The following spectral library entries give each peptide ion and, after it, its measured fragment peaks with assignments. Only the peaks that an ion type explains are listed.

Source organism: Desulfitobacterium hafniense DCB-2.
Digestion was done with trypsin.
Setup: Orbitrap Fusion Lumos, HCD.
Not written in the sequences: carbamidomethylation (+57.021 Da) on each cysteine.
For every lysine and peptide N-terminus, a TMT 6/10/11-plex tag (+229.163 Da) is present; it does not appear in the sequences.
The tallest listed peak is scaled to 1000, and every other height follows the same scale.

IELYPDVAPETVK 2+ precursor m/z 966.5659
#1 136.0770  29 <imm(Y)>
#2 185.0938  13 <internal PD-CO>
#3 199.1095  16 <internal PE-CO>
#4 213.0889  99 <internal PD>
#5 215.1410  13 <internal EL-CO>
#6 227.1047  48 <internal PE>
#7 230.1723  575 <intact tag>
#8 243.1363  22 <internal EL>
#9 310.1427  51 <internal PET-H2O>
#10 312.1584  102 <internal PDV>
#11 315.2626  197 <a1>
#12 328.1535  57 <internal PET>
#13 343.2579  227 <b1>
#14 376.1541  27 <internal YPD>
#15 376.2798  312 <y1>
#16 383.1963  73 <internal PDVA>
#17 427.2230  21 <internal PETV>
#18 444.3069  150 <a2>
#19 472.3019  1000 <b2>
#20 475.3494  118 <y2>
#21 480.2500  23 <internal PDVAP>
#22 557.3922  186 <a3>
#23 576.3982  183 <y3>
#24 585.3873  668 <b3>
#25 687.4315  15 <y4-H2O>
#26 705.4422  31 <y4>
#27 720.4571  192 <a4>
#28 748.4520  417 <b4>
#29 784.4853  42 <y5-H2O>
#30 802.4955  592 <y5>
#31 873.5335  168 <y6>
#32 960.5337  303 <b6>
#33 972.6029  104 <y7>
#34 1031.6078  21 <a7>
#35 1059.6038  84 <b7>
#36 1087.6315  24 <y8>
#37 1130.6411  83 <b8>
#38 1166.6742  18 <y9-H2O>
#39 1184.6842  222 <y9>
#40 1347.7489  35 <y10>
#41 1460.8335  13 <y11>
Reliability: near certain, 99%

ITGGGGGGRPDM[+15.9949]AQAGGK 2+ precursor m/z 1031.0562
#1 230.1715  1000 <intact tag>
#2 315.2614  317 <a1>
#3 343.2566  253 <b1>
#4 376.2781  114 <y1>
#5 433.3002  94 <y2>
#6 444.3043  107 <b2>
#7 490.3219  193 <y3>
#8 501.3265  56 <b3>
#9 561.3593  120 <y4>
#10 577.8127  74 <b11++>
#11 615.3683  75 <b5>
#12 672.3914  66 <b6>
#13 689.4181  66 <y5>
#14 758.4409  79 <a8>
#15 760.4555  96 <y6>
#16 786.4362  82 <b8>
#17 843.4938  268 <y7-CH4SO>
#18 914.5408  80 <a9>
#19 925.5100  108 <b9-NH3>
#20 942.5374  125 <b9>
#21 999.0556  234 <p-CH4SO++>
#22 1055.5742  165 <y9-CH4SO>
#23 1056.5784  203 <y9-CH4SO isotope>
#24 1126.6245  169 <a11>
#25 1137.5947  69 <b11-NH3>
#26 1154.6178  419 <b11>
#27 1155.6202  522 <b11 isotope>
#28 1654.8477  61 <y17-CH4SO>
Reliability: near certain, 99%

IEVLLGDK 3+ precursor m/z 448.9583
#1 143.1189  13 <internal LG-CO>
#2 171.1140  15 <internal LG>
#3 230.1718  274 <intact tag>
#4 246.1566  13 <y2++>
#5 315.2618  70 <a1>
#6 343.2570  147 <b1>
#7 376.2787  408 <y1>
#8 444.3056  111 <a2>
#9 472.3007  1000 <b2>
#10 491.3067  156 <y2>
#11 530.3175  14 <y3-H2O>
#12 543.3746  214 <a3>
#13 548.3285  728 <y3>
#14 571.3698  889 <b3>
#15 656.4594  74 <a4>
#16 661.4131  151 <y4>
#17 684.4544  394 <b4>
Reliability: near certain, 99%

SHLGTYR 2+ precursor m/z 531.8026
#1 110.0719  400 <imm(H)>
#2 112.0877  143 <imm(R-NH3)>
#3 136.0764  524 <imm(Y)>
#4 158.0934  131 <y1-NH3>
#5 175.1199  849 <y1>
#6 230.1714  1000 <intact tag>
#7 251.1519  147 <internal HL>
#8 289.2091  122 <a1>
#9 312.6889  130 <b4++>
#10 317.2045  251 <b1>
#11 321.1578  173 <y2-NH3>
#12 338.1839  183 <y2>
#13 354.2077  367 <b5-H2O++>
#14 426.2692  207 <a2>
#15 454.2643  758 <b2>
#16 496.2542  189 <y4>
#17 522.7979  213 <p-H2O++>
#18 539.3540  131 <a3>
#19 567.3484  163 <b3>
#20 609.3385  240 <y5>
#21 624.3707  368 <b4>
#22 697.4233  94 <a5>
#23 707.4055  180 <b5-H2O>
#24 725.4180  249 <b5>
#25 729.3706  96 <y6-NH3>
#26 746.3986  186 <y6>
Reliability: near certain, 99%